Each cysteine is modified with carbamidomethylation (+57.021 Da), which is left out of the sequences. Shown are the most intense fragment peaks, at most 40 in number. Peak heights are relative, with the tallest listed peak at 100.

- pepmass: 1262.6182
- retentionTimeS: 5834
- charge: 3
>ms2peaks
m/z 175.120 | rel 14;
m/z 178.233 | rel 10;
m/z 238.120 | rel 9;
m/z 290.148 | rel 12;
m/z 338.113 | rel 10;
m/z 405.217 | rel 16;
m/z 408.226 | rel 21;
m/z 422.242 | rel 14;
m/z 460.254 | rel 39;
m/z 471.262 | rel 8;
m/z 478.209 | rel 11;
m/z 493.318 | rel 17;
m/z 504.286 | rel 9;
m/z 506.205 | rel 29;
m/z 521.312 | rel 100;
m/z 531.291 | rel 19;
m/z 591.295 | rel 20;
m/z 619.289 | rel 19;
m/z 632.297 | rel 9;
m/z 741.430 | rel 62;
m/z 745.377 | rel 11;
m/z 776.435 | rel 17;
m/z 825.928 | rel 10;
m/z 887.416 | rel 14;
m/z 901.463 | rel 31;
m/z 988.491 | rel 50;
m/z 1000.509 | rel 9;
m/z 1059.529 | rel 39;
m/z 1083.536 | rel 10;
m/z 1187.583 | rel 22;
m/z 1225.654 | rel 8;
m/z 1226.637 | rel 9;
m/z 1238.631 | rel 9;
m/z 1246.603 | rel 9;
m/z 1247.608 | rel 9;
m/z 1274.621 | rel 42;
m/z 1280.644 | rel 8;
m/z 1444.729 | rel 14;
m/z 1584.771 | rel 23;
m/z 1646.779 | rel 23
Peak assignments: b6-H3PO4 521.312, y7 741.430, y9 988.491, y12 1274.621, y10 1059.529, y4 460.254, y8 901.463, b5 506.205, y16 1646.779, y11 1187.583, b5-H3PO4 408.226, a6 591.295, b6 619.289, y5 531.291, b9-H3PO4 776.435, y1 175.120, y14 1444.729, y2 290.148, a5 478.209, int. PLYEEI 745.377, b3 338.113, b12 1247.608, int. PLYEE 632.297
Matches: {"AVS[Phospho]PAIPSAPLYEEITYSGISDGLSQASCPLAGLDR": 0.90}
Modifications: phosphorylation on S3
Elemental formula: C162H258N41O59PS
Calculated monoisotopic mass: 3784.7907 Da
Backbone bonds with an ion: 16 of 35
Protein's organism: Mus musculus
Neutral mass: 3784.833 Da
Residues the ladder does not order: A1-S3, P4-A5, P7-Y12, E13-I20, S21-D22, G23-L24, P30-L31, G33-L34

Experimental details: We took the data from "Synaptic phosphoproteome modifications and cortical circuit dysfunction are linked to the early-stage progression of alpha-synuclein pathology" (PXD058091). Sample origin: Mus musculus. Recorded for this sample: strain: C57; material: sensorimotor cortex homogenate; treatment: alpha-synuclein preformed fibrils; time: 3 months post-injection; extract: phosphopeptide enrichment (PolyMAC). The enzyme used for digestion was trypsin. Recorded with HCD fragmentation (instrument: Orbitrap Fusion Lumos).